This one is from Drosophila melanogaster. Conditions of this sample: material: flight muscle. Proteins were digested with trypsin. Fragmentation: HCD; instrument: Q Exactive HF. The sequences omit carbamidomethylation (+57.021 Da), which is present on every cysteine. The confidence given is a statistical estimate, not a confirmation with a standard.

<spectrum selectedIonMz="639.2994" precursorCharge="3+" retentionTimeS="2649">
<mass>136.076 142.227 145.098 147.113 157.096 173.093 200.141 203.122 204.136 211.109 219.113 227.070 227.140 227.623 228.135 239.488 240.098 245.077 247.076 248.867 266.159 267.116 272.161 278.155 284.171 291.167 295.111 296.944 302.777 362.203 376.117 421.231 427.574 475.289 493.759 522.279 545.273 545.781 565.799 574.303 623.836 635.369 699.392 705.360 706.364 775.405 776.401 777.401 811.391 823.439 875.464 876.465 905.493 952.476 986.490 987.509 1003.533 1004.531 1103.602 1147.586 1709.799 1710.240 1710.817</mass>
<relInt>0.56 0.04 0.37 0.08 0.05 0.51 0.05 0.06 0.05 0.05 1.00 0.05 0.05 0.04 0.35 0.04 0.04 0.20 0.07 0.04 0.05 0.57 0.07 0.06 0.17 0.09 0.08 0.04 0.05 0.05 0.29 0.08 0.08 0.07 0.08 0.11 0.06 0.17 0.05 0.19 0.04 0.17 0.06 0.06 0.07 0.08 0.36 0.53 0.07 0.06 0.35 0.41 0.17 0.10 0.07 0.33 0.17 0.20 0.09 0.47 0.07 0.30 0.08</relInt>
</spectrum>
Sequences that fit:
#1 YMEDMVGGQGNVLTHHK (99%)
Modifications: none; Molecular formula: C81H126N24O26S2; Theoretical neutral mass: 1914.8717 Da; Precursor mass error: +2.5 ppm; Matched intensity: 30%; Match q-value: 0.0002; Source protein: Proline dehydrogenase 1, mitochondrial (slgA, Q04499); Organism: Drosophila melanogaster
Annotation: 147.113 y1 | 284.171 y2 | 421.231 y3 | 522.279 y4 | 635.369 y5 | 905.493 y8 | 1147.586 y11 | 574.303 y11(2+) | 623.836 y12(2+) | 811.391 y15(2+) | 295.111 b2 | 266.159 y2-H2O | 267.116 a2 | 376.117 internal MED | 136.076 Y immonium